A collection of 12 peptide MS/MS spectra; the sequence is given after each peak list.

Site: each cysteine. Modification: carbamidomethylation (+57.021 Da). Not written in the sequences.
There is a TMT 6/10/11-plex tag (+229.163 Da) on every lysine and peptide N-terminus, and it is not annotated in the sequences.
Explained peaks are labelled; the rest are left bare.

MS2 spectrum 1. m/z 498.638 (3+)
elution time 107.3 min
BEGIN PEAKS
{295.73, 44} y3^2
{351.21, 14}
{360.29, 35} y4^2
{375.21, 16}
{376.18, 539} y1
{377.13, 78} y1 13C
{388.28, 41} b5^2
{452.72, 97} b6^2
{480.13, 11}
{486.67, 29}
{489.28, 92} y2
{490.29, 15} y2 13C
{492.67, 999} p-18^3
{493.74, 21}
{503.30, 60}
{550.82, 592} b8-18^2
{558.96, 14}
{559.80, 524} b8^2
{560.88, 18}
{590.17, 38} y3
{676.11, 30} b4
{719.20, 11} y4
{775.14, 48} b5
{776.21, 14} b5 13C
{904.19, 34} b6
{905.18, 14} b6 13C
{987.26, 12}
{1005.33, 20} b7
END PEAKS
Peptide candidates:
#1 IEGFVETLK, firm
Measured neutral mass: 1492.892 Da

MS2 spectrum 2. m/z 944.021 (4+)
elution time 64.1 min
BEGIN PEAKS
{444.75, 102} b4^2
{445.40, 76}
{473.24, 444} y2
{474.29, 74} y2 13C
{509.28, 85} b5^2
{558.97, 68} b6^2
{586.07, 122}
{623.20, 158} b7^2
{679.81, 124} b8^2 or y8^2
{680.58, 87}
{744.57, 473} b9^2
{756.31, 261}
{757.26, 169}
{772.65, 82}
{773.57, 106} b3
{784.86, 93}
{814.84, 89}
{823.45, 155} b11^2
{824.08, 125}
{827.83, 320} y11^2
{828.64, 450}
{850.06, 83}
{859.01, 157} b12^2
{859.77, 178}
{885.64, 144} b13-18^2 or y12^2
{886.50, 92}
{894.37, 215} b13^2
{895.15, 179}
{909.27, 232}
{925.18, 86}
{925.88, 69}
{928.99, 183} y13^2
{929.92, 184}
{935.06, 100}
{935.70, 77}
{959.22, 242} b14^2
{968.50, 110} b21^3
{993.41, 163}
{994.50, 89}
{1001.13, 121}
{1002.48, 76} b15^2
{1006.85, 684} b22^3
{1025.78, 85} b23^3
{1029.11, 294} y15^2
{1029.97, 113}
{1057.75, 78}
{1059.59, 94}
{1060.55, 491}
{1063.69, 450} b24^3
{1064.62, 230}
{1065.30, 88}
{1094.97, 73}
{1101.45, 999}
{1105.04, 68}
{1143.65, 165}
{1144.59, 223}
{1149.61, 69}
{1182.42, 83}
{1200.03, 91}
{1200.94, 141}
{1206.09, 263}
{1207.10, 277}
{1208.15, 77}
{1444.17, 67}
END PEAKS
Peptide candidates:
#1 VSKDEVQNEGTAAESDSPLKEDGLLPK, firm
Measured neutral mass: 3772.055 Da

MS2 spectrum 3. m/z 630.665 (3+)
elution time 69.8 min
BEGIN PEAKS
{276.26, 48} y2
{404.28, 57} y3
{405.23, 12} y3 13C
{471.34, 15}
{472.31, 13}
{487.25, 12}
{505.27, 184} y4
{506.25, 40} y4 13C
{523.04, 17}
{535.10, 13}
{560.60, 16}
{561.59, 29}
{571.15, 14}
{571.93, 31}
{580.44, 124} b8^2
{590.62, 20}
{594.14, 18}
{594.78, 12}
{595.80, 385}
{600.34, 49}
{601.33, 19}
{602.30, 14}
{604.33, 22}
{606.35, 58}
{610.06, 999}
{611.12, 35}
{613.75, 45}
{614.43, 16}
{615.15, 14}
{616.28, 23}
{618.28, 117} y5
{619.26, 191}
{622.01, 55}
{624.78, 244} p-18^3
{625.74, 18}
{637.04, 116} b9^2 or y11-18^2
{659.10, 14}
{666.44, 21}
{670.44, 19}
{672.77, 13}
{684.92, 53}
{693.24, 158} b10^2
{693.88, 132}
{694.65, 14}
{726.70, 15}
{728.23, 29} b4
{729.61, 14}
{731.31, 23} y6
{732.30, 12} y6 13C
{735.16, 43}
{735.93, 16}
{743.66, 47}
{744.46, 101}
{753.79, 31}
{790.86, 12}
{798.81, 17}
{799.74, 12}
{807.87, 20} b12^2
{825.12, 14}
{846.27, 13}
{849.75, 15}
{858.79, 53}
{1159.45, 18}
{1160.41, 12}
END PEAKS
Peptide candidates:
#1 QLEQSDNDLLTQTR, firm
Measured neutral mass: 1888.973 Da

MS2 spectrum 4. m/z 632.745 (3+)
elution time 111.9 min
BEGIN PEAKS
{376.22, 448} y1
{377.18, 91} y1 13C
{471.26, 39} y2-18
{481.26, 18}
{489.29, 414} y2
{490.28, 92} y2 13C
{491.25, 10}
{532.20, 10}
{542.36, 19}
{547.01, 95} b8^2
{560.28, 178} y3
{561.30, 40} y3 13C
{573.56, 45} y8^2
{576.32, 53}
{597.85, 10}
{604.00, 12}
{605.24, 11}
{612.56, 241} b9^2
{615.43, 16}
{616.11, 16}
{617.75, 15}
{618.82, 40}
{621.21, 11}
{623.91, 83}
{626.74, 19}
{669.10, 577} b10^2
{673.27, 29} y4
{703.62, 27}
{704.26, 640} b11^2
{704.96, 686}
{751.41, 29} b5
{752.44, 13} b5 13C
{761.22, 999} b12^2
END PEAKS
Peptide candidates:
#1 VPIIVPIMMLAIK, good
Measured neutral mass: 1895.213 Da

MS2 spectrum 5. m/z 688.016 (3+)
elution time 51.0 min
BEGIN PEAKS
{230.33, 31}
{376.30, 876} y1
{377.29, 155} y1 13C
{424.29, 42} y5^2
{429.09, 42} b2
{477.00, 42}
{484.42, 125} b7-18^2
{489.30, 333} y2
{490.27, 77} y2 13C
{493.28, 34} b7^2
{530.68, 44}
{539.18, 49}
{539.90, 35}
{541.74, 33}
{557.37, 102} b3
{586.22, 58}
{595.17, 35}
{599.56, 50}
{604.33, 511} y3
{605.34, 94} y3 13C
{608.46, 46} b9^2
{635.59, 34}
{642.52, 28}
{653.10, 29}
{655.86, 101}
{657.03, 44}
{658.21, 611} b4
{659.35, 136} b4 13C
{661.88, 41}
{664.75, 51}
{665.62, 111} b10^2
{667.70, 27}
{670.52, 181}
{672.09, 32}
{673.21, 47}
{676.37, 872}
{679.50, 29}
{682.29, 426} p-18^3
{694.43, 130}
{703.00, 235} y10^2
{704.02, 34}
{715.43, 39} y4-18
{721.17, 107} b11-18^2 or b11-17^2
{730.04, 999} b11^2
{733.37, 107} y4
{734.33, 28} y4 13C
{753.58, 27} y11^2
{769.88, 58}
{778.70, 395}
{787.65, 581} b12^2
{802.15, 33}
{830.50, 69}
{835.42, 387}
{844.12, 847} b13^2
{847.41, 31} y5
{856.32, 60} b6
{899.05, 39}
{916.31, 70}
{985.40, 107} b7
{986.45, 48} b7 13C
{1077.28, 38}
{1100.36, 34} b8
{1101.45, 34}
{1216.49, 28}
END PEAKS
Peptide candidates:
#1 AQQTPTEDDNEDLK, firm
Measured neutral mass: 2061.026 Da

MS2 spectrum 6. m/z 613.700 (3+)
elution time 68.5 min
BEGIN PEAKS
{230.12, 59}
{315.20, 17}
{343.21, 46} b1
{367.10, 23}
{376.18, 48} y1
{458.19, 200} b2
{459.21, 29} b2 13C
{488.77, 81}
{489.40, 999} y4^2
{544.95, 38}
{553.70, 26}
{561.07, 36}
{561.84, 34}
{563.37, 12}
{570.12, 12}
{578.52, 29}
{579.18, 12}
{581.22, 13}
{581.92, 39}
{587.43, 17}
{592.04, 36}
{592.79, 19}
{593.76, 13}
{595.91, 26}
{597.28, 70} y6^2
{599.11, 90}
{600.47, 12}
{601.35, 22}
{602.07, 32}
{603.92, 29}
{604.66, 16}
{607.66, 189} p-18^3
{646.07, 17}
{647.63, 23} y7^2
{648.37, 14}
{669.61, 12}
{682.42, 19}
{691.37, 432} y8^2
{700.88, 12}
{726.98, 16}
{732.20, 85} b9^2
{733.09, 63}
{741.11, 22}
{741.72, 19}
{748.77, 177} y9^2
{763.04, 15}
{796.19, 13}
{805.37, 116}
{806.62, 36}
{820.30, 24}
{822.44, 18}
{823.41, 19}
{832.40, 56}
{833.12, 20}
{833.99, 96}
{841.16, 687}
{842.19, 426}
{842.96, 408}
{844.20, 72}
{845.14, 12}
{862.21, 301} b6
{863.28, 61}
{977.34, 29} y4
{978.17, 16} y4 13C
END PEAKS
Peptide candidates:
#1 LDSTSEPFKK, firm
Measured neutral mass: 1838.078 Da

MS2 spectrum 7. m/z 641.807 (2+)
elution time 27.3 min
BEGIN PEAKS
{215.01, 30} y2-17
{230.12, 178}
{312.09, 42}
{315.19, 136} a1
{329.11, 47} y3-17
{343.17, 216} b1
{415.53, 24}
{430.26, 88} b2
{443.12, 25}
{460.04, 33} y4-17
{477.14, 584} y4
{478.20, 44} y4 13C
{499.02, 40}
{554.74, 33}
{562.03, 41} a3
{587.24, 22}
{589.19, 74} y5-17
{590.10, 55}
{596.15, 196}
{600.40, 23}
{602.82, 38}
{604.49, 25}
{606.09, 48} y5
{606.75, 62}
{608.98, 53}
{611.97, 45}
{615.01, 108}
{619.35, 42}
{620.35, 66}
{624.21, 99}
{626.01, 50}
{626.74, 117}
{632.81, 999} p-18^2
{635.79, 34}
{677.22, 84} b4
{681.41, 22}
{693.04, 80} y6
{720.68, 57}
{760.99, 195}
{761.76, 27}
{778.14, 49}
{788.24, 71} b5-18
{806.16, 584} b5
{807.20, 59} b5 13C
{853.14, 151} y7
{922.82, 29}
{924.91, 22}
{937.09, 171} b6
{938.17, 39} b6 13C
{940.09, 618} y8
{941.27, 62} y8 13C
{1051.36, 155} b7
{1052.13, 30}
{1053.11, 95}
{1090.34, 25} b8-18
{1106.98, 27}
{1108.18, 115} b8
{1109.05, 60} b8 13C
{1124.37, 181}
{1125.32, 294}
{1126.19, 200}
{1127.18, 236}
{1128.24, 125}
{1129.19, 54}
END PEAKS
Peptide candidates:
#1 LSCSEMNGR, firm
Measured neutral mass: 1281.599 Da

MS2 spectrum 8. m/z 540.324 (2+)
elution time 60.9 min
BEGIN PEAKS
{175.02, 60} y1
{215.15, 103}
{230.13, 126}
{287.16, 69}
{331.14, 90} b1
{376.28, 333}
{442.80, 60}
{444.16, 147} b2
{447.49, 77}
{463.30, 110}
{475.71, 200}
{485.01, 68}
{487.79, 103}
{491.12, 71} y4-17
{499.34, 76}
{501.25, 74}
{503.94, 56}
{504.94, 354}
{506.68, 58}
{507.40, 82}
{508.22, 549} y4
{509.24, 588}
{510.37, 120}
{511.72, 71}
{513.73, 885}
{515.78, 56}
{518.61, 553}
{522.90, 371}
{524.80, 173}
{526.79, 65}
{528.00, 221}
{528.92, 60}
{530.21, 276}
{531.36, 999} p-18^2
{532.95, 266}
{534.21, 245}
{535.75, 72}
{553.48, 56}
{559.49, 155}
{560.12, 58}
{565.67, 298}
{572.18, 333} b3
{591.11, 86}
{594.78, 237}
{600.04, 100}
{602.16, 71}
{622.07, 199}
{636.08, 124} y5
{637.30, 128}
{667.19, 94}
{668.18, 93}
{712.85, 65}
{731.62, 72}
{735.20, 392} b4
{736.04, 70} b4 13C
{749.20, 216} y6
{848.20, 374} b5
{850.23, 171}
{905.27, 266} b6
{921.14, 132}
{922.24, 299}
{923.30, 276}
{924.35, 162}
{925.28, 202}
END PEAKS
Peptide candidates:
#1 TLQYLGR, firm
Measured neutral mass: 1078.633 Da

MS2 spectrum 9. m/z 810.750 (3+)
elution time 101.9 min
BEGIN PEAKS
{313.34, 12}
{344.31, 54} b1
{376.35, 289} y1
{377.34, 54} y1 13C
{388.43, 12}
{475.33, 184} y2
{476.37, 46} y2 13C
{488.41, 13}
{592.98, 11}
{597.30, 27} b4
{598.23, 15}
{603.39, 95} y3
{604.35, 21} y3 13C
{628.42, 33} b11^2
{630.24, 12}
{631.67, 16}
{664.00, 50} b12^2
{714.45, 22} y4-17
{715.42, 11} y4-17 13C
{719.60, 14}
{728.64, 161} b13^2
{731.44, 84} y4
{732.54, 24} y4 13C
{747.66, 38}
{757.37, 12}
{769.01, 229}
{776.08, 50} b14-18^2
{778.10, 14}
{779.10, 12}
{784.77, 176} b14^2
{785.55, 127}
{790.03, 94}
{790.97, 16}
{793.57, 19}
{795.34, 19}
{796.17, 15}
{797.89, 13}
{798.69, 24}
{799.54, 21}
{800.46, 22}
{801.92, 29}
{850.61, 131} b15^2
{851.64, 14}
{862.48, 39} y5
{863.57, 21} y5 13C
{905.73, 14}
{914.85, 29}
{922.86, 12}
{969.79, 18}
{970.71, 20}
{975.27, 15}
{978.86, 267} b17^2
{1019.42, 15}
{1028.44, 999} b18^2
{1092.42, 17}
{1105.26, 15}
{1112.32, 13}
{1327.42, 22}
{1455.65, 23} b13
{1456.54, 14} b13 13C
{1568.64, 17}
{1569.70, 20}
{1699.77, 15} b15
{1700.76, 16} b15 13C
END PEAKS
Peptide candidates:
#1 NPGVGNGDDEAAELMQQVK, good
Measured neutral mass: 2429.228 Da

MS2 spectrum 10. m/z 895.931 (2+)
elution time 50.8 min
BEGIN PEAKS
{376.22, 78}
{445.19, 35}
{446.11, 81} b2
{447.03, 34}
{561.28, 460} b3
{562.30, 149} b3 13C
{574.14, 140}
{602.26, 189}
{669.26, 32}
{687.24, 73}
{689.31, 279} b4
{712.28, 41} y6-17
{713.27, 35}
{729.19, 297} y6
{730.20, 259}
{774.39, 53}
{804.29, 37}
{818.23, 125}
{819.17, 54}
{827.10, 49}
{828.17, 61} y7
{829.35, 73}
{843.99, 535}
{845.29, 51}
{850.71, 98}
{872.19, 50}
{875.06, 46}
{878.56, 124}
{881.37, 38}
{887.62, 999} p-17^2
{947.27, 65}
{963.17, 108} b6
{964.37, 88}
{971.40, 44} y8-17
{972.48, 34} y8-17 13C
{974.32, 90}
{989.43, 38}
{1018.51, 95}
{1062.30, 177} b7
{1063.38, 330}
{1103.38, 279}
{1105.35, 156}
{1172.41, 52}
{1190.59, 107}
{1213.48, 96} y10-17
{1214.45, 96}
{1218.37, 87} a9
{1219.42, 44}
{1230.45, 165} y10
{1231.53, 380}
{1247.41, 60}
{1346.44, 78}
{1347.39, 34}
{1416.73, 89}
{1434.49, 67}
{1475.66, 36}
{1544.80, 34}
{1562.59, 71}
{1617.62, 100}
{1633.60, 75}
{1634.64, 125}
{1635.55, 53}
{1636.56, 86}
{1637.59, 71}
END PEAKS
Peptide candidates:
#1 SEDQNCVPSLQER, good
Measured neutral mass: 1789.847 Da

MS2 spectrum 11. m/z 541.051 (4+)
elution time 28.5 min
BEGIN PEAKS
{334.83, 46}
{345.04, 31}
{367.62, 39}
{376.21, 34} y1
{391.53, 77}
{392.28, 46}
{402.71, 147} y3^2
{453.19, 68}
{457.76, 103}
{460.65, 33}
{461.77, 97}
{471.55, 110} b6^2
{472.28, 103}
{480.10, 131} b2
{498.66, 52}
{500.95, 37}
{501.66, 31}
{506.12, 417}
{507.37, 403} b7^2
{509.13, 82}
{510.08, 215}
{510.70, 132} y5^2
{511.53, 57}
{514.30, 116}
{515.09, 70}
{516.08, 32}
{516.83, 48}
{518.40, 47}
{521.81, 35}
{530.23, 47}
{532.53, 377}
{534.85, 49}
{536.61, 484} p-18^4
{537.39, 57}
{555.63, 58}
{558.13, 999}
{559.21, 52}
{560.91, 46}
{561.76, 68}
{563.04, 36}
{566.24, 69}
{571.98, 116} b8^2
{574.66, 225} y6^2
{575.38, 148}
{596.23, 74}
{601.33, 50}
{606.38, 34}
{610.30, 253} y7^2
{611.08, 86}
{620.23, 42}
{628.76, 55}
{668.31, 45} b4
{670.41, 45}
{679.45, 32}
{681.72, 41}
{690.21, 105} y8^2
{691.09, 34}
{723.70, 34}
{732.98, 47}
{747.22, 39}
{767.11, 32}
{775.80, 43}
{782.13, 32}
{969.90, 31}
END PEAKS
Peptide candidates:
#1 IHMGNCAENTAKK, firm
Measured neutral mass: 2160.175 Da

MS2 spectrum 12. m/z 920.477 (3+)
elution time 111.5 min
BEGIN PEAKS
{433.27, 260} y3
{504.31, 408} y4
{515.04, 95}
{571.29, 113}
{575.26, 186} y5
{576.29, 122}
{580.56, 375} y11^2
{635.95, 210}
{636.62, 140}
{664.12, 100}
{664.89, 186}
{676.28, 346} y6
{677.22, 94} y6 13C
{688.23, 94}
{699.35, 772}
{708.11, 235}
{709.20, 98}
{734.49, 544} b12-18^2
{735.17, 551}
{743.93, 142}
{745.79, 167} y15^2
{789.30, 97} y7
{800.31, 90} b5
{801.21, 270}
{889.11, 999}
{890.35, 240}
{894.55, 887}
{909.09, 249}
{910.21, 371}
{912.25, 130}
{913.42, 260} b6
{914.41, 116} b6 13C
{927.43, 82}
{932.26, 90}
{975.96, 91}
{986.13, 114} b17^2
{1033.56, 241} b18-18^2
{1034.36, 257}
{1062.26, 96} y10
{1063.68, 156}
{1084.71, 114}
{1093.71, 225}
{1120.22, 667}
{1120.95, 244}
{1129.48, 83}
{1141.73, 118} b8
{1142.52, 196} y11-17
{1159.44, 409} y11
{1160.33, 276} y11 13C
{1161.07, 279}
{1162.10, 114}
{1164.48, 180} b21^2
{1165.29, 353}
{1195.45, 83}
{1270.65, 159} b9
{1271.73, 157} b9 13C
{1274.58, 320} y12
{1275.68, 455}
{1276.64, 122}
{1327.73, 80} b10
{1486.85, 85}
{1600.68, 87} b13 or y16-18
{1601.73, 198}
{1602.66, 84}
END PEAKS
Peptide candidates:
#1 IQESLIDLEGSADPTATLTAAEER, firm
Measured neutral mass: 2758.409 Da

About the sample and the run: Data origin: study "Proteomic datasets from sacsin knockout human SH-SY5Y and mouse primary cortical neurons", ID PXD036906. Sample organism: Mus musculus. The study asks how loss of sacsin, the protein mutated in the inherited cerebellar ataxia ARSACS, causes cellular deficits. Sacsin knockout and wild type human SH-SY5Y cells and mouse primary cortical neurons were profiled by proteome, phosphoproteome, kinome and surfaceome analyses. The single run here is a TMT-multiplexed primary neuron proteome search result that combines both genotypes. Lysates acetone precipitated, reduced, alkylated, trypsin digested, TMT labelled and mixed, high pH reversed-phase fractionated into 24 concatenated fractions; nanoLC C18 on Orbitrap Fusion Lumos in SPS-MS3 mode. Protein cleavage by trypsin. Frag. method: CID. Fragment m/z values are accurate only to about 0.5.